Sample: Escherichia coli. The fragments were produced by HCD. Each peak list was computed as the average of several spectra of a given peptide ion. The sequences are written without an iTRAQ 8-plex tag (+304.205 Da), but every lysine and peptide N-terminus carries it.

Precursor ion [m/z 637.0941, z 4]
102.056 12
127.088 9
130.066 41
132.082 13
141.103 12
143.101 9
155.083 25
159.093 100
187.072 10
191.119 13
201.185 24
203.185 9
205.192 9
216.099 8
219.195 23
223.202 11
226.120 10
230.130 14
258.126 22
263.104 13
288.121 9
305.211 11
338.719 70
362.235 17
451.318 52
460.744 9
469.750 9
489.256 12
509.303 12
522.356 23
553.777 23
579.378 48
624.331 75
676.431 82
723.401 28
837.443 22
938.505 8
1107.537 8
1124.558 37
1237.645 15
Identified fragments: 451.32 [y1 +K]; 522.36 [y2 +A]; 579.38 [y3 +G]; 676.43 [y4 +P]; 338.72 [y4^2+]; 362.24 [b1 +G]; 509.30 [b2 +F]; 624.33 [b3 +D]; 723.40 [b4 +V]; 837.44 [b5 +N]; 1124.56 [b8 +TGE]; 1237.65 [b9 +L]; 1107.54 [b8-NH3]; 127.09 [internal-PG-CO]; 155.08 [internal-PG]; 187.07 [internal-GE]; 216.10 [internal-NT]; 226.12 [internal-PGA]; 230.13 [internal-WA-CO]; 258.13 [internal-WA]; 263.10 [internal-FD]; 288.12 [internal-TGE]; 102.06 [imm. E]; 159.09 [imm. W]; 305.21 [tag ion]
Top candidate: GFDVNTGELLWAFDPGAK (99%)
Share of listed intensity explained: 77%
Protein's organism: Escherichia coli
Order taken from the database: T6-E8, L10-D14